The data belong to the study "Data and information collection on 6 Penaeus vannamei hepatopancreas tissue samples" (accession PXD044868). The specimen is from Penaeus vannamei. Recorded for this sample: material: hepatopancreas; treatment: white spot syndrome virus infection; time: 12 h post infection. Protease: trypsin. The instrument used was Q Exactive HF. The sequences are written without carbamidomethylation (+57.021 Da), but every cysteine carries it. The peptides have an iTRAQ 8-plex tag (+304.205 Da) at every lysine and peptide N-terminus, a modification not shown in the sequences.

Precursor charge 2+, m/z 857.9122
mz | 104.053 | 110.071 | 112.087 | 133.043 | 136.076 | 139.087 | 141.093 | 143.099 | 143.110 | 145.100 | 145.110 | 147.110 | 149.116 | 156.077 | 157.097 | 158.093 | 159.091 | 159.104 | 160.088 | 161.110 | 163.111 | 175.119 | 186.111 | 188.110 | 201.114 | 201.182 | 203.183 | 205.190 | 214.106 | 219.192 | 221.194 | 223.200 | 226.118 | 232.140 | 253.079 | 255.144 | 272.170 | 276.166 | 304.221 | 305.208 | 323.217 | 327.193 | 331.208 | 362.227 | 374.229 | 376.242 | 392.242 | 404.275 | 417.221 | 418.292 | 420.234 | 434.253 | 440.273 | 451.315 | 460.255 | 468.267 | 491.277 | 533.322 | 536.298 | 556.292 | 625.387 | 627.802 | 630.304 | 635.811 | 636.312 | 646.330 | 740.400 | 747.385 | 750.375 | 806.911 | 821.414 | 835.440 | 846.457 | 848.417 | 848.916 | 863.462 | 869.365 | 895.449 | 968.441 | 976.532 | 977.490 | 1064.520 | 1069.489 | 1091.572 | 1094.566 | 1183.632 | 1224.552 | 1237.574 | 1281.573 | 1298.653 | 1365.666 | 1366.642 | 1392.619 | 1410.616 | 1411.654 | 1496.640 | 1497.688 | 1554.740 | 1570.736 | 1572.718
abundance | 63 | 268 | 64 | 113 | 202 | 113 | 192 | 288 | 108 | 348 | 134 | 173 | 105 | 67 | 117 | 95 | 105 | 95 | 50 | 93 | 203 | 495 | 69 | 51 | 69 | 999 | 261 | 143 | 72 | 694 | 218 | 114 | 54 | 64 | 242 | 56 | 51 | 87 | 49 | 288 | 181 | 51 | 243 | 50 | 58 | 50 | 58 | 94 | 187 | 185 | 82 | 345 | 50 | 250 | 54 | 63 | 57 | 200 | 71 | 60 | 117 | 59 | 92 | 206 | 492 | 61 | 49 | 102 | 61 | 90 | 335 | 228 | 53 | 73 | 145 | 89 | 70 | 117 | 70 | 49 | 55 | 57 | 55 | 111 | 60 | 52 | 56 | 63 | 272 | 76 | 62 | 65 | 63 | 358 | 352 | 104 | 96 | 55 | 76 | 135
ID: EGCSMVTWEGVR (high)
Chemical formula: C65[13C]7H115N20[15N]O23S2 | Matched intensity: 19% | Backbone bonds with an ion: 10 of 11 | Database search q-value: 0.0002 | Protein's organism: Penaeus vannamei | Precursor neutral mass: 1713.810 Da | Order not shown by the fragments: G10-V11
Peak identities:
104.053	imm(M)
112.087	imm(R-NH3)
133.043	imm(C(cam))
158.093	y1-NH3
159.091	imm(W)
175.119	y1
331.208	y3
434.253	b1
460.255	y4
491.277	b2
646.330	y5
747.385	y6
846.457	y7
848.916	p-H2O²⁺
869.365	b5
968.441	b6
977.490	y8
1064.520	y9
1069.489	b7
1224.552	y10
1237.574	b8-H2O
1281.573	y11